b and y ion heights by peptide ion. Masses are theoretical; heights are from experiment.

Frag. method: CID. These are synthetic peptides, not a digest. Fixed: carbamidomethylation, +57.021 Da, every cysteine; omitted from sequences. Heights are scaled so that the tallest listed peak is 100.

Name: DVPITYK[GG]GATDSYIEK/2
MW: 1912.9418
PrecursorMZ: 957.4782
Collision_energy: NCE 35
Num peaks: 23
312.155 2 b3
389.239 1 y3
526.287 1 b5
552.303 1 y4
613.307 2 y10++
639.335 6 y5
689.350 1 b6
745.362 9 y12++
754.362 3 y6
850.430 100 y14++
855.409 5 y7
884.425 1 b15++
899.965 5 y15++
926.447 5 y8
931.488 5 b7
983.468 23 y9
1059.547 1 b9
1225.606 9 y10
1275.622 2 b11
1388.669 6 y11
1489.717 8 y12
1638.801 2 b14
1767.844 1 b15

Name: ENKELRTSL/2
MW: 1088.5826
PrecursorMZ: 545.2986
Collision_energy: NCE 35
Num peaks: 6
423.756 40 y7++
476.283 40 y4
479.751 60 b8++
480.777 100 y8++
589.367 60 y5
718.409 60 y6

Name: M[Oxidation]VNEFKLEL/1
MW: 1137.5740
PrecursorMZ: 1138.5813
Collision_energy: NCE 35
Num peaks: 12
361.154 2 b3
374.229 2 y3
490.197 12 b4
502.324 18 y4
637.265 27 b5
649.392 15 y5
765.360 12 b6
778.435 6 y6
878.444 77 b7
892.477 11 y7
991.546 1 y8
1007.487 100 b8

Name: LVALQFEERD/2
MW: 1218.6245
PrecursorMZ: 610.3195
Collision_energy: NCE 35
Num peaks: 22
213.160 11 b2
284.197 11 b3
290.146 5 y2
348.153 2 y5++
397.281 6 b4
412.183 5 y6++
419.188 9 y3
468.725 3 y7++
504.243 13 y8++
525.340 22 b5
543.801 100 b9++
548.231 15 y4
553.777 66 y9++
672.408 8 b6
695.299 32 y5
801.451 7 b7
823.358 27 y6
930.493 2 b8
936.442 15 y7
1007.479 40 y8
1086.594 1 b9
1106.548 4 y9

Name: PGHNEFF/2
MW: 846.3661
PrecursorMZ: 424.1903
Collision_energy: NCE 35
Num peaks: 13
166.086 62 y1
203.595 2 b4++
268.117 13 b5++
292.140 12 b3
313.155 48 y2
341.651 100 b6++
347.153 1 y5++
375.664 3 y6++
406.183 39 b4
442.197 2 y3
535.226 52 b5
556.240 5 y4
682.294 85 b6

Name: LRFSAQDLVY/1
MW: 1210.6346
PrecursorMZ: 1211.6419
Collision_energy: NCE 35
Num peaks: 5
575.330 1 b5
703.389 5 b6
818.416 100 b7
931.500 10 b8
1030.568 29 b9

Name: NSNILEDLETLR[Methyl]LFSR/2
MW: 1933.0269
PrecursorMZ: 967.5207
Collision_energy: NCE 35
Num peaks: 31
316.125 4 b3
409.219 6 y3
429.209 11 b4
518.301 4 y8++
522.303 18 y4
542.293 2 b5
574.843 100 y9++
632.356 22 y10++
671.336 11 b6
692.420 2 y5
696.878 16 y11++
706.873 11 b12++
753.420 2 y12++
786.363 10 b7
805.504 6 y6
809.962 10 y13++
836.949 12 b14++
866.983 57 y14++
880.465 7 b15++
899.447 8 b8
906.552 25 y7
1028.490 3 b9
1129.537 2 b10
1148.679 42 y9
1242.621 4 b11
1392.748 9 y11
1412.738 9 b12
1505.832 3 y12
1525.822 12 b13
1672.891 7 b14
1759.922 9 b15

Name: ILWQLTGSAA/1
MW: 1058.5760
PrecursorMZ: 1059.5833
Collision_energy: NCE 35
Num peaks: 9
519.277 4 y6
541.313 6 b4
647.336 4 y7
654.397 15 b5
755.445 9 b6
812.466 13 b7
833.415 10 y8
899.499 31 b8
970.536 100 b9

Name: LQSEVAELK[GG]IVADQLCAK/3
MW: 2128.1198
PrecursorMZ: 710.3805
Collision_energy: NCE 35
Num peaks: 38
218.150 2 y2
242.150 33 b2
310.165 1 y5++
329.182 7 b3
378.181 18 y3
452.731 4 y8++
458.225 5 b4
491.265 17 y4
509.273 5 y9++
556.801 5 b9++
557.293 13 b5
613.343 8 b10++
619.323 24 y5
628.330 7 b6
630.342 9 y10++
662.877 4 b11++
686.884 7 y11++
734.350 54 y6
751.406 20 y12++
755.909 6 b13++
757.373 15 b7
786.924 24 y13++
805.387 100 y7
819.938 5 b14++
836.459 32 y14++
870.457 15 b8
876.481 7 b15++
900.980 36 y15++
904.456 59 y8
956.496 5 b16++
992.014 7 b17++
1008.525 19 y17++
1017.540 24 y9
1112.595 5 b9
1225.679 4 b10
1259.678 3 y10
1372.762 1 y11
1510.811 3 b13

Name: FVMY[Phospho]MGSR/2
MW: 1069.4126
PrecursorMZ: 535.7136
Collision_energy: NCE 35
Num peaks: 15
175.119 3 y1
247.144 25 b2
262.151 2 y2
319.172 5 y3
378.185 3 b3
412.645 22 y6++
450.213 9 y4
462.179 3 y7++
621.214 8 b4
693.243 20 y5
752.255 3 b5
809.276 2 b6
824.283 100 y6
896.308 4 b7
923.352 2 y7

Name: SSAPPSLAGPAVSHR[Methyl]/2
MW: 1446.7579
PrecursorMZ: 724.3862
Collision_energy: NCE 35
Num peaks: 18
413.226 4 y3
504.783 3 y10++
553.309 2 y11++
601.836 100 y12++
637.354 10 y13++
640.330 6 b7
680.384 7 y6
680.870 2 y14++
711.367 6 b8
737.405 15 y7
768.389 1 b9
808.442 15 y8
921.526 2 y9
1008.559 1 y10
1035.547 2 b12
1105.611 7 y11
1202.664 1 y12
1259.638 1 b14

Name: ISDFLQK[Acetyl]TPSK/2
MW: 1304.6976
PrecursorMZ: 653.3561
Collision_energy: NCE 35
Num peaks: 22
201.123 2 b2
234.145 5 y2
316.150 11 b3
331.198 60 y3
422.250 2 y7++
432.245 67 y4
463.219 34 b4
495.785 5 y8++
553.298 11 y9++
576.303 37 b5
596.814 15 y10++
602.351 72 y5
704.361 26 b6
730.409 100 y6
843.493 46 y7
874.467 44 b7
975.515 43 b8
990.562 19 y8
1072.567 2 b9
1105.589 24 y9
1159.599 7 b10
1192.621 10 y10

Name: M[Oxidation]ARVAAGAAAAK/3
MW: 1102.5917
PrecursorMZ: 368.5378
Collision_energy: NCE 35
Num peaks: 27
147.113 5 y1
180.616 2 y4++
216.134 3 y5++
218.150 2 y2
219.080 4 b2
237.628 4 b4++
244.645 11 y6++
273.147 23 b5++
280.164 18 y7++
289.187 11 y3
308.665 29 b6++
315.682 2 y8++
337.176 11 b7++
360.224 29 y4
372.695 2 b8++
375.181 2 b3
408.213 7 b9++
431.261 100 y5
443.732 14 b10++
474.249 9 b4
479.250 16 b11++
488.283 49 y6
545.286 18 b5
559.320 19 y7
616.324 7 b6
630.357 1 y8
673.345 4 b7